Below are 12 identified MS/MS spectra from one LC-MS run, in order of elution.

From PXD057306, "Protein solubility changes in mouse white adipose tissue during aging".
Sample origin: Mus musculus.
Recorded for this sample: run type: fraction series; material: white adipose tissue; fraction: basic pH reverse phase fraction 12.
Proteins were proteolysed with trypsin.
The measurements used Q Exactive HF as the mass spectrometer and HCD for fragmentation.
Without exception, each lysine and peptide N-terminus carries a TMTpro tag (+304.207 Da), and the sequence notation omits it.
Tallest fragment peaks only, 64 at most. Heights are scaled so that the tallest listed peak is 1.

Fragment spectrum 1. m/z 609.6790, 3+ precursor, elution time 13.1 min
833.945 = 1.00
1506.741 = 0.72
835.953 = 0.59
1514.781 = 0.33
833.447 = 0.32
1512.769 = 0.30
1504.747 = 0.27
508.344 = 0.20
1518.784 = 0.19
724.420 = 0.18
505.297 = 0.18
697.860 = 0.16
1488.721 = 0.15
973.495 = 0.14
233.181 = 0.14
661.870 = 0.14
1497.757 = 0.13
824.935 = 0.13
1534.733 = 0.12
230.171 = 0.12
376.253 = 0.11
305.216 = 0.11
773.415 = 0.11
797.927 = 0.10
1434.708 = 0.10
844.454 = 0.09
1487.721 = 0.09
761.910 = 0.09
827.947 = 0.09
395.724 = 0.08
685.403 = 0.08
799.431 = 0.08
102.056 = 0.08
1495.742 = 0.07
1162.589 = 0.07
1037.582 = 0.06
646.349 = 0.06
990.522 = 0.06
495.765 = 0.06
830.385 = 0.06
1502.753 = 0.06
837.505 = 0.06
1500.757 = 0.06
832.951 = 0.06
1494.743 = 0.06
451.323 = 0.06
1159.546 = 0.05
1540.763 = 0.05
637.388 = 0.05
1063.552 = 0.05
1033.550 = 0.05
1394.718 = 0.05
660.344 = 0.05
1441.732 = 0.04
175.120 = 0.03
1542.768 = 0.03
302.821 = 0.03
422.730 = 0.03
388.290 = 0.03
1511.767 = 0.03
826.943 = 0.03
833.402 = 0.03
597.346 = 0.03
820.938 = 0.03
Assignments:
102.056,immonium E
305.216,whole tag
376.253,b1
395.724,b4++
422.730,b5-NH3++
451.323,y1
495.765,b6++
505.297,b2
508.344,y2
597.346,y8++
637.388,y3
660.344,b9++
661.870,y9++
724.420,y4
773.415,b4-NH3
837.505,y5
844.454,b5-NH3
973.495,b6-NH3
990.522,b6
1037.582,y7
Call: AEERAELSEGK (secure, 99%)

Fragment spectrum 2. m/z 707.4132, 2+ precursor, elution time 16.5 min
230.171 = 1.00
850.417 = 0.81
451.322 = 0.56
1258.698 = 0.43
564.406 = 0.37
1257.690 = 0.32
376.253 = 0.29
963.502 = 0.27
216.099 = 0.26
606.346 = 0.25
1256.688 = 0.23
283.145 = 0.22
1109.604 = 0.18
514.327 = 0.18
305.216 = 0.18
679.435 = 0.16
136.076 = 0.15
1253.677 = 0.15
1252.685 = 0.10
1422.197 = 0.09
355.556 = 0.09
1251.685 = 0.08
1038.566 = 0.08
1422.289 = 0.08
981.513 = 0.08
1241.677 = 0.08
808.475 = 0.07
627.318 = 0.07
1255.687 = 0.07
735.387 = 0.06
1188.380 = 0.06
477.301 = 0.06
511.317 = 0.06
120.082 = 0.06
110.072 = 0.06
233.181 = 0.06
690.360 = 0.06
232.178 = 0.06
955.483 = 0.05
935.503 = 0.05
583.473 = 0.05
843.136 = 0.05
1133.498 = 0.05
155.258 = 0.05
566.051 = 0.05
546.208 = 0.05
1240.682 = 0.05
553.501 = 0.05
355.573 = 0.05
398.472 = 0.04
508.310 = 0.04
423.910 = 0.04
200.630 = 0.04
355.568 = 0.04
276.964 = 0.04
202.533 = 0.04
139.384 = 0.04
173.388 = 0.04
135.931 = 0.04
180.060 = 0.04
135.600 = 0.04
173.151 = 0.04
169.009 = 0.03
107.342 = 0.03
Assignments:
305.216,whole tag
376.253,b1
451.322,y1
477.301,b2
564.406,y2
606.346,b3
679.435,y3
735.387,b4
808.475,y4
850.417,b5
935.503,a6
963.502,b6
1038.566,y6
Call: ATEEDIK (secure, 99%)

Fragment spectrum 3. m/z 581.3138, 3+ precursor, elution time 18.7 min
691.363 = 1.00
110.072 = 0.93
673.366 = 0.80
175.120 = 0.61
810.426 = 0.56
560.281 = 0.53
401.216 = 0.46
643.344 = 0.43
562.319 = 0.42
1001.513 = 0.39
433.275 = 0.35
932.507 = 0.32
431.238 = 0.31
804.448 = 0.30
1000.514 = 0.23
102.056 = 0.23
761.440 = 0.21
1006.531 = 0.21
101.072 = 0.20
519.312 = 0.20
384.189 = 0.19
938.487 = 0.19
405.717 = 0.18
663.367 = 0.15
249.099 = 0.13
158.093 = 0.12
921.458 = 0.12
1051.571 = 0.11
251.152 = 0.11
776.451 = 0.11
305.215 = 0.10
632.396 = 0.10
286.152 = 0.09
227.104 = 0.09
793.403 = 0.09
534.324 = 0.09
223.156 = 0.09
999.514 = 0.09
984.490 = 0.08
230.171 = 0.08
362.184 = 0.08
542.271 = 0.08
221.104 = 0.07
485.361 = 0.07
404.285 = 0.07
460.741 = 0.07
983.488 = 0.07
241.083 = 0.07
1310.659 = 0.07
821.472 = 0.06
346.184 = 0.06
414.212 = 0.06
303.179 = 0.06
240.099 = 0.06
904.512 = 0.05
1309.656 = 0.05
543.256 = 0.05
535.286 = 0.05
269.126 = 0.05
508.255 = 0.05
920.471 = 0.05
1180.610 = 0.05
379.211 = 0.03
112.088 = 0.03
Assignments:
101.072,immonium Q
102.056,immonium E
110.072,immonium H
112.088,immonium R-NH3
158.093,y1-NH3
175.120,y1
223.156,int HL-CO
251.152,int HL
286.152,y2-NH3
303.179,y2
305.215,whole tag
379.211,int LQH
405.717,y6++
414.212,y3-NH3
431.238,y3
433.275,b1
460.741,y7-H2O++
508.255,int ELQH
534.324,a2
535.286,b6++
542.271,y4-H2O
543.256,y4-NH3
560.281,y4
562.319,b2
663.367,a3
673.366,y5
691.363,b3
776.451,a4
793.403,y6-NH3
804.448,b4
810.426,y6
904.512,a5
920.471,y7-H2O
921.458,y7-NH3
932.507,b5
938.487,y7
1051.571,y8
1180.610,y9
1309.656,y10
1310.659,y10 M+1
Call: QEELQHLEQQR (secure, 99%)

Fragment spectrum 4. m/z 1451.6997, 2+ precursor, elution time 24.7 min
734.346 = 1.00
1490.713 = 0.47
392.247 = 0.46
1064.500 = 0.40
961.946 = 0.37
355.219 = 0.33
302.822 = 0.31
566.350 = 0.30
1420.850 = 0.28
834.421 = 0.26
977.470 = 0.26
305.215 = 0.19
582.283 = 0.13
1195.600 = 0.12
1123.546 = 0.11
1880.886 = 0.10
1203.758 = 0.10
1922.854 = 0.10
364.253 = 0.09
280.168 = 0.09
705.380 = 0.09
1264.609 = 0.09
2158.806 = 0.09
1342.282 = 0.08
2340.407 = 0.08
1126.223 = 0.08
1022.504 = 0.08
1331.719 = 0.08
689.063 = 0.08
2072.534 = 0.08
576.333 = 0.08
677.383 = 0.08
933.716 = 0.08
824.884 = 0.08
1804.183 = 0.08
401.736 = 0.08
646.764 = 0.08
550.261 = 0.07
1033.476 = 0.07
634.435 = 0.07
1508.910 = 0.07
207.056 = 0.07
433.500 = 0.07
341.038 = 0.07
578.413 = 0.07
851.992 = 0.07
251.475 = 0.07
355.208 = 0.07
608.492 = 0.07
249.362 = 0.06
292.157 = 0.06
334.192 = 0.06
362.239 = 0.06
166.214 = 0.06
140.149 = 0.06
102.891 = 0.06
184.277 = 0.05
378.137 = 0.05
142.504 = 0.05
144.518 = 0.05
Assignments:
305.215,whole tag
364.253,a1
392.247,b1
550.261,y6
576.333,b3
677.383,a4
705.380,b4
734.346,y8
834.421,b5
977.470,y11
1022.504,b7
1064.500,y12
1123.546,b8
1264.609,y14
1490.713,y16
1880.886,y20
Call: SPSEESTTTTSPESISGSVPSSGSSGR (probable, 90%)

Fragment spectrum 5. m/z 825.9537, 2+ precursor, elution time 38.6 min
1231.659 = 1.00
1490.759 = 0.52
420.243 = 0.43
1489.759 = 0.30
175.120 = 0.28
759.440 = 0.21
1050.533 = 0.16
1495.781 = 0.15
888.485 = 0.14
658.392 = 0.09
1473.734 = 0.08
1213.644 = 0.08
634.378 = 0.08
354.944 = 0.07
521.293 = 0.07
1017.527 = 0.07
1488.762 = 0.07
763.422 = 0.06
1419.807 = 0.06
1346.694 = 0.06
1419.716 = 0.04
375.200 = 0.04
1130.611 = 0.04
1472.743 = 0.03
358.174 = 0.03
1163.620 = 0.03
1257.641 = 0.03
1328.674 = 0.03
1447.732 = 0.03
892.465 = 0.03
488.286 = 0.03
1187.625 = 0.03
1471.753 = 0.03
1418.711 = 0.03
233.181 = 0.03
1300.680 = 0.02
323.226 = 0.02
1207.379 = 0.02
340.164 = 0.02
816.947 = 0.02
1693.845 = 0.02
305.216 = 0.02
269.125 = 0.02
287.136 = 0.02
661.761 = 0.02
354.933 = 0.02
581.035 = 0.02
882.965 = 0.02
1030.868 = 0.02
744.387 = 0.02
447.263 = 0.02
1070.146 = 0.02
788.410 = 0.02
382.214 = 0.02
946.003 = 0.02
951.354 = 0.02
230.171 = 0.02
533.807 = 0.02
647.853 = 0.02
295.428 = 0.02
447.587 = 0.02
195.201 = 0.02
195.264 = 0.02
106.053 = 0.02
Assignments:
175.120,y1
305.216,whole tag
420.243,b1
521.293,b2
634.378,b3
816.947,p-H2O++
1017.527,y8
1130.611,y9
1213.644,y10-H2O
1231.659,y10
Call: DTLQTELEELR (probable, 95%)

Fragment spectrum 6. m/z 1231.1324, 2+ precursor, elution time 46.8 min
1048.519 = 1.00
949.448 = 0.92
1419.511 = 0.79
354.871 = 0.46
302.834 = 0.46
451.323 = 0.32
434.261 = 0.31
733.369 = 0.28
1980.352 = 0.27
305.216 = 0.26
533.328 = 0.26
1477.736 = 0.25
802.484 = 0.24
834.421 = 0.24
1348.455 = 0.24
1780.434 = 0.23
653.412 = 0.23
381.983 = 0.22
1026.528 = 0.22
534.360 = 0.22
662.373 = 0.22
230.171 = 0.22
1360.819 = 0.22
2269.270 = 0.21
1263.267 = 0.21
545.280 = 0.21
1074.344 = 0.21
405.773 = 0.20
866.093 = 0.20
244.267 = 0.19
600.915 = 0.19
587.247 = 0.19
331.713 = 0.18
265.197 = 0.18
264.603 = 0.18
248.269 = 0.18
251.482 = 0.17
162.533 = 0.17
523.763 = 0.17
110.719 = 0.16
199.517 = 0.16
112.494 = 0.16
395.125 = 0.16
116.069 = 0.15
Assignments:
305.216,whole tag
434.261,b1
451.323,y1
533.328,b2
534.360,y2-CH4SO
662.373,b3
834.421,b5
949.448,b6
1048.519,b7
Call: EVEGDDVPESIM[Oxidation]LEM[Oxidation]K (probable, 90%)

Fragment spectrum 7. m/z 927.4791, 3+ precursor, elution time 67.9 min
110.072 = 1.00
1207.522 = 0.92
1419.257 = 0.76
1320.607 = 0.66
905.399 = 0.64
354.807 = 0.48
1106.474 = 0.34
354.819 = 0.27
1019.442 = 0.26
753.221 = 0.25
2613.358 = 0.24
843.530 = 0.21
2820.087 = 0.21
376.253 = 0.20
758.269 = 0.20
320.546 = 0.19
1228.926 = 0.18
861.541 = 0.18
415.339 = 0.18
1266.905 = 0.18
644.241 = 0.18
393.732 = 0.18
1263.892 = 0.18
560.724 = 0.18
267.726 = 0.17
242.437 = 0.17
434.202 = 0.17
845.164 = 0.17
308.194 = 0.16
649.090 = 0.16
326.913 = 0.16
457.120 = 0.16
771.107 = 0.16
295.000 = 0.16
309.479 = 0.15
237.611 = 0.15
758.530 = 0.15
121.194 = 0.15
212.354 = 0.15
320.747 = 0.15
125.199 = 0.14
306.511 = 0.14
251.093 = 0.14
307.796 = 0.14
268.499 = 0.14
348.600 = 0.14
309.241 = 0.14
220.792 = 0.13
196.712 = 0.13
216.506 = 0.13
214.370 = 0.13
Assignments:
110.072,immonium H
376.253,b1
434.202,y4
843.530,b6-H2O
861.541,b6
905.399,y9
1019.442,y10
1106.474,y11
1207.522,y12
1320.607,y13
Call: ALVSSVIDSFHITSNPSASESGDR (probable, 90%)

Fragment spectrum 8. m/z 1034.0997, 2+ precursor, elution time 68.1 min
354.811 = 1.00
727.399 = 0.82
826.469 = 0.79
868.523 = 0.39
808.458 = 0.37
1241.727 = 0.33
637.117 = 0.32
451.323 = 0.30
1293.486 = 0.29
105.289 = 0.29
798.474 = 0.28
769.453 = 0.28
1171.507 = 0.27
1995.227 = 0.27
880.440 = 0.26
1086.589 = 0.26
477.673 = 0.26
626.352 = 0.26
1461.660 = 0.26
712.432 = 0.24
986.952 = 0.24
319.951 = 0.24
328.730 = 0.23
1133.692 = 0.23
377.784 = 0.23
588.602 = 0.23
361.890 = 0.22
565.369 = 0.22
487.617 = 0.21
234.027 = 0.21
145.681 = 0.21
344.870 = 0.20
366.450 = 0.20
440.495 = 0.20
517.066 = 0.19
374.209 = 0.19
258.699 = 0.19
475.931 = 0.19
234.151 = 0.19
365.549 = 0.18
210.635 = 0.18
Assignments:
374.209,int PYI
451.323,y1
565.369,y2
626.352,b3
712.432,y3
727.399,b4
769.453,y4
798.474,a5
808.458,b5-H2O
826.469,b5
868.523,y5
1086.589,b7
1241.727,y8
Call: SFSTVPYIVGFNK (secure, 99%)

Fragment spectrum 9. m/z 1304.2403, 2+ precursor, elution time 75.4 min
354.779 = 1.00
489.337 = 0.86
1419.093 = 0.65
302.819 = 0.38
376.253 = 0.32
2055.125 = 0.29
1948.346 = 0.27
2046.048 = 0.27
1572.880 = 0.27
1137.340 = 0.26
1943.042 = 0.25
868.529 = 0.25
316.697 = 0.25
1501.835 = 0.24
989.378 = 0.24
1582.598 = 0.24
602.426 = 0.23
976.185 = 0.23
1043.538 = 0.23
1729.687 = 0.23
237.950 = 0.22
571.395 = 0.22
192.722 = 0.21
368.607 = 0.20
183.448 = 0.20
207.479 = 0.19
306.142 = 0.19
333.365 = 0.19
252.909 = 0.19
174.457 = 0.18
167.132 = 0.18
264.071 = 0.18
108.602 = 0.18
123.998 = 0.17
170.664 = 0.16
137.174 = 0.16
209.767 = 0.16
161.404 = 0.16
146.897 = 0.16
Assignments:
376.253,b1
489.337,b2
571.395,y5
602.426,b3
868.529,y8
1501.835,y15
1572.880,y16
2055.125,y22-CH4SO
Call: ALIGM[Oxidation]TAGATGAFVGTPAEVALIR (probable, 90%)

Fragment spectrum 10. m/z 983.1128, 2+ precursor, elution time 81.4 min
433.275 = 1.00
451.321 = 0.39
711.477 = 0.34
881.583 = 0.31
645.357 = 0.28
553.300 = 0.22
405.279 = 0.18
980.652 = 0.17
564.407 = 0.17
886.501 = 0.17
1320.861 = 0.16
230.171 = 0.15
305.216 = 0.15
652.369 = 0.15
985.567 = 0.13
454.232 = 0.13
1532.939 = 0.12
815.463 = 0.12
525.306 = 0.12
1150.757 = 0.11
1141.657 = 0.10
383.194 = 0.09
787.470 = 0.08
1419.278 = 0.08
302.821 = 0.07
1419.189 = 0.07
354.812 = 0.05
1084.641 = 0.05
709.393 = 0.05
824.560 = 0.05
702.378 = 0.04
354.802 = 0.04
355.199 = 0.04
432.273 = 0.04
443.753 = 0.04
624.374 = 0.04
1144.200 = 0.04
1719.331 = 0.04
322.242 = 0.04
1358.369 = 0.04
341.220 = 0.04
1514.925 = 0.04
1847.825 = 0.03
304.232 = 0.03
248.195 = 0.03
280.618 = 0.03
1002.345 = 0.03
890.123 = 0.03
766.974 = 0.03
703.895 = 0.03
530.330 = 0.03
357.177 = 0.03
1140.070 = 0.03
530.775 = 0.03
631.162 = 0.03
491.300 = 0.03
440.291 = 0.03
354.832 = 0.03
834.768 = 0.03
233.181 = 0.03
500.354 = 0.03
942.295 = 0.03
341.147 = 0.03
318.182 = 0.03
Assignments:
305.216,whole tag
318.182,int GIF
341.220,int GIAV
357.177,int DGIA
383.194,int PDGI
405.279,a1
433.275,b1
451.321,y1
454.232,int PDGIA
530.330,b2
553.300,int PDGIAV
564.407,y2
645.357,b3
702.378,b4
711.477,y3
766.974,y12++
787.470,a5
815.463,b5
824.560,y4
881.583,y5
886.501,b6
980.652,y6
985.567,b7
1084.641,b8
1141.657,b9
1150.757,y8
1320.861,y10
1514.925,y12-H2O
1532.939,y12
Call: QPDGIAVVGIFLK (secure, 99%)

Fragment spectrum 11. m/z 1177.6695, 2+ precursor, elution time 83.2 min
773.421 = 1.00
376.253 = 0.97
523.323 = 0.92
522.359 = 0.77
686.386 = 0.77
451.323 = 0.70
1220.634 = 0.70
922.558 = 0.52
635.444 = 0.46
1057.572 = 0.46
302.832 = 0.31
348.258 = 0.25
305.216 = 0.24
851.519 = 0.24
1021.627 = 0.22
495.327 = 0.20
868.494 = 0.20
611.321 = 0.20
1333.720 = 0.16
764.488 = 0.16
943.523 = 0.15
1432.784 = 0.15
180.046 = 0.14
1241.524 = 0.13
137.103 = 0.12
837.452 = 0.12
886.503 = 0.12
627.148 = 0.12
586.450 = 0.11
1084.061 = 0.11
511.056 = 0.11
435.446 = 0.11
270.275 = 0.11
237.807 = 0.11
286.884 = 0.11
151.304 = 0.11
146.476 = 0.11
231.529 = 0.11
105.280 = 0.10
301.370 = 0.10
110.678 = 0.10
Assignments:
305.216,whole tag
348.258,a1
376.253,b1
451.323,y1
495.327,a2
522.359,y2
523.323,b2
635.444,y3
686.386,b3
764.488,y4
773.421,b4
851.519,y5
868.494,b5-H2O
886.503,b5
922.558,y6
943.523,b6
1021.627,y7
1057.572,b7
1220.634,b8
1333.720,b9
1432.784,b10
Call: AFYSLGNYLVASEIAK (secure, 99%)

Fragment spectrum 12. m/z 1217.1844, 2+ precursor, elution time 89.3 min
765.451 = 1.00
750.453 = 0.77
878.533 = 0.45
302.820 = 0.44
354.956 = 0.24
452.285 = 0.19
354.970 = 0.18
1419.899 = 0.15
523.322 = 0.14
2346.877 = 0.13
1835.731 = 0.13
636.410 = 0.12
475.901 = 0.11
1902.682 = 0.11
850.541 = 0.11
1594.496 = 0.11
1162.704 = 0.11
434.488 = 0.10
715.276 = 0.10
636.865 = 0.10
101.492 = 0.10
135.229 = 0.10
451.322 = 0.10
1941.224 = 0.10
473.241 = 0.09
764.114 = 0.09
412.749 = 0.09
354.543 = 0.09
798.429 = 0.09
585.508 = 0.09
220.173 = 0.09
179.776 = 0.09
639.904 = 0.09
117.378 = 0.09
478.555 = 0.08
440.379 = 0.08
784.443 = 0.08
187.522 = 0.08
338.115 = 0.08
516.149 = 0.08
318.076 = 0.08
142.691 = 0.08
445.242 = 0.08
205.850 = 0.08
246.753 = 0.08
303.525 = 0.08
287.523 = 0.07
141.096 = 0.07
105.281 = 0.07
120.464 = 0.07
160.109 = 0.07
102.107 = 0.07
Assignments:
451.322,y1
452.285,b1
473.241,int PVEF
523.322,b2
636.410,b3
750.453,y4
765.451,b4
850.541,a5
878.533,b5
Call: FALEIPVEFSM[Oxidation]VPMAK (probable, 90%)